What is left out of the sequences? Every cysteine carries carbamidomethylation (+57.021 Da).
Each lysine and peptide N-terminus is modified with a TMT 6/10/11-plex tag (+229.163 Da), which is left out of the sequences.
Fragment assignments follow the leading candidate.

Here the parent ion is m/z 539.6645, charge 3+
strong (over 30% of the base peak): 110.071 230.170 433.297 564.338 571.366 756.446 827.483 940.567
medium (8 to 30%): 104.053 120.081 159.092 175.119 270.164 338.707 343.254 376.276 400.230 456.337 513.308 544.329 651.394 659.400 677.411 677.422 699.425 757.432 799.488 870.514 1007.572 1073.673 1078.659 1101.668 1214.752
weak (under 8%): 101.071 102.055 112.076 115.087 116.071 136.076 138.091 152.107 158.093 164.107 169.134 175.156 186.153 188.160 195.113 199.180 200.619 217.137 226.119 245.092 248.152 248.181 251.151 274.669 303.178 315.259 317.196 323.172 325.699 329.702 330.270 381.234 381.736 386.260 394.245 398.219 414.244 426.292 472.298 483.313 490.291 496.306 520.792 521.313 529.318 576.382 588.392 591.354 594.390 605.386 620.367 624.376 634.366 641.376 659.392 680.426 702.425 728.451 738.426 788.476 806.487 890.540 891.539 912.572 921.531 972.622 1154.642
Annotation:
376.276  y1 +K
433.297  y2 +G
564.338  y3 +M
677.422  y4 +L
343.254  b1 +L
456.337  b2 +L
571.366  b3 +D
699.425  b4 +Q
756.446  b5 +G
827.483  b6 +A
940.567  b7 +L
315.259  a1
728.451  a5
799.488  a6
912.572  a7
101.071  imm(Q)
104.053  imm(M)
230.170  cleaved tag
Sequence: LLDQGALLMGK
Conf.: almost certain, 99%
Alternatives: none
PTMs: only the fixed ones
Backbone bonds with an ion: 10 of 10
From protein: Glutamyl-tRNA(Gln) amidotransferase subunit A, mitochondrial (QRSL1, Q9H0R6)
Residues: 108-118
Organism: Homo sapiens
Order not fixed by the main ion series: none

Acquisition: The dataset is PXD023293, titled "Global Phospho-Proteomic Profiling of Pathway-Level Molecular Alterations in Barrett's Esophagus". The analysed material came from Homo sapiens. Experimental condition: material: esophageal biopsy; multiplexed: Barrett's esophagus, paired adjacent normal and non-Barrett's control biopsies. The digestion used trypsin. Tandem mass spectra were obtained on Q Exactive HF-X. Fragment peaks have been charge-reduced to 1+ wherever their charge could be determined.